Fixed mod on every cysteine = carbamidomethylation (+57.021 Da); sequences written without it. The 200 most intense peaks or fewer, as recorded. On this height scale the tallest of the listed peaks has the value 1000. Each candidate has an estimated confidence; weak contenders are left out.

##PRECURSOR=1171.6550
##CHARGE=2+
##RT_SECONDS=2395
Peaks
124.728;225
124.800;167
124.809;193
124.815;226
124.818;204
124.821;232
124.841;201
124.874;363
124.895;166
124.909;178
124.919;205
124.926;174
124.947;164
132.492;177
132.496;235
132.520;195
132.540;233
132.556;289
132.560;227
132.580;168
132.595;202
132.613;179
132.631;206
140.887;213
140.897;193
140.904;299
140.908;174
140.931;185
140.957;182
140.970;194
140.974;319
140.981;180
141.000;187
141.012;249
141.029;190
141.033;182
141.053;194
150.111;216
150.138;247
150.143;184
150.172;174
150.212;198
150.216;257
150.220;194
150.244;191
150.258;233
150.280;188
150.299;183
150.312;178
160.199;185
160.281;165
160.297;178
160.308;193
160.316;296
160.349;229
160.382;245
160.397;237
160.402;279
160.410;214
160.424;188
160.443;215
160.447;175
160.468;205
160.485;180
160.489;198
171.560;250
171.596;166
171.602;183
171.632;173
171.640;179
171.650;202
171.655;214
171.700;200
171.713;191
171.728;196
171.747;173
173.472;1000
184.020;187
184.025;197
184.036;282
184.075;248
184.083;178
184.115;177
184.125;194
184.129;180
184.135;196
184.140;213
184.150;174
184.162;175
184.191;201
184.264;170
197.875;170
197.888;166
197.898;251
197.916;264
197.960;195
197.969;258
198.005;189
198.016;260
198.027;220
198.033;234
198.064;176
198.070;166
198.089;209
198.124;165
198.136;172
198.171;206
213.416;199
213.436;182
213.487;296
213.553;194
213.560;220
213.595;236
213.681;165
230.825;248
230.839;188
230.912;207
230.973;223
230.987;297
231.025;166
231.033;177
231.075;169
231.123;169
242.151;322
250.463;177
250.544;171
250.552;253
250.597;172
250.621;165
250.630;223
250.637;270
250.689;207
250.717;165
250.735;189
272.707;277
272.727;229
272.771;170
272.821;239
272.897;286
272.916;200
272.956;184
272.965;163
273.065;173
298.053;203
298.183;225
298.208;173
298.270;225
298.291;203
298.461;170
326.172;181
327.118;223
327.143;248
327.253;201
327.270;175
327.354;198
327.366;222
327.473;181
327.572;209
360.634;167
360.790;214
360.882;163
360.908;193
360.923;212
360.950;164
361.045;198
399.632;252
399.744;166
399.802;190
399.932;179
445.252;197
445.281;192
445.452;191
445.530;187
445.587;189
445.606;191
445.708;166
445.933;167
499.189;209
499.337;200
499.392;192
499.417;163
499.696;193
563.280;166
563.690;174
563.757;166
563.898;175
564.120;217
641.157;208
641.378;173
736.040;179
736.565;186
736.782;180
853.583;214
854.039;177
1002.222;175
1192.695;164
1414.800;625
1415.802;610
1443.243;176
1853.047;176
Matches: {"IQFTPDLLPADLLGTLIYNPK": "60%"}
Precursor neutral mass: 2341.295 Da
Ion assignments:
- y13+, 1414.800
- y17+, 1853.047
- b2+, 242.151
- y13+ isotope, 1415.802

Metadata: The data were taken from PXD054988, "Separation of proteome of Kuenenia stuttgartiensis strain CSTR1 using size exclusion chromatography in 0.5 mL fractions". Source organism: Candidatus Kuenenia stuttgartensis. Cell extract of the anammox bacterium Kuenenia stuttgartiensis strain CSTR1 was separated by size exclusion chromatography into 0.5 mL fractions. Each fraction and the crude extract were analysed by shotgun proteomics to map protein elution profiles. Recorded for this sample: run type: fraction series; strain: CSTR1; material: cell extract; extract: size exclusion fraction F18 (0.5 mL); fraction: F18. Protein cleavage by trypsin. Fragmentation was carried out by HCD, with Orbitrap Fusion as the instrument.